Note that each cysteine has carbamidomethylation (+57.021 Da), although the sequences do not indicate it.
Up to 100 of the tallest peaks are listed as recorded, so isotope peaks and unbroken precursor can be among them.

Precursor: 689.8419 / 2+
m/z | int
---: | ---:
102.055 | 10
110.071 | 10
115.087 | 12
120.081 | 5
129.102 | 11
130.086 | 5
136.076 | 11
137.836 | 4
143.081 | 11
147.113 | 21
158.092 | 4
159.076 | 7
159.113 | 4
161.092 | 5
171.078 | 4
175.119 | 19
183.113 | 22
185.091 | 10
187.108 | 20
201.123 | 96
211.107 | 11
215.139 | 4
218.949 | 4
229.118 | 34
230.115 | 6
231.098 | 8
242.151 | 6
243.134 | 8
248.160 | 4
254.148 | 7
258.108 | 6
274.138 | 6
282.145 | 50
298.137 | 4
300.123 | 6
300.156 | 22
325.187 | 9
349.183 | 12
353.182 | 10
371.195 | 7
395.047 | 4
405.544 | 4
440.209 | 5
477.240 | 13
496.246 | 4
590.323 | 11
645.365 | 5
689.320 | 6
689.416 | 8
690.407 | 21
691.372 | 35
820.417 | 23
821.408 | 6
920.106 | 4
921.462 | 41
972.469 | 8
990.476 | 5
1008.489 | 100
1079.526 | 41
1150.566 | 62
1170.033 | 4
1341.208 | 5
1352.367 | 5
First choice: EVAASTETLQSSR 99%
Theoretical neutral mass: 1377.6736 Da
Protein's organism: Danio rerio
Observed mass: 1377.669 Da
Stretches of unproven order: E1-V2, E7-T8
Ions assigned: 175.119 = y_1, 349.183 = y_3, 477.240 = y_4, 590.323 = y_5, 820.417 = y_7, 921.462 = y_8, 1008.489 = y_9, 1079.526 = y_10, 1150.566 = y_11, 229.118 = b_2, 300.156 = b_3, 371.195 = b_4, 158.092 = y_1-NH3, 990.476 = y_9-H2O, 211.107 = b_2-H2O, 282.145 = b_3-H2O, 353.182 = b_4-H2O, 440.209 = b_5-H2O, 102.055 = a_1, 201.123 = a_2, 115.087 = int(AA-CO), 143.081 = int(AA), 159.076 = int(AS), 215.139 = int(TL), 230.115 = int(AAS), 231.098 = int(TE), 242.151 = int(LQ)

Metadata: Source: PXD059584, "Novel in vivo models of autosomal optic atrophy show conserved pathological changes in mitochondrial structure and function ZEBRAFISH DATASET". The material is from Danio rerio. Experimental condition: material: larval heads. The sample was digested using trypsin. The instrument in this experiment was Q Exactive. Peaks come from MaxQuant's processed lists, in which most multiply charged fragments are given as 1+.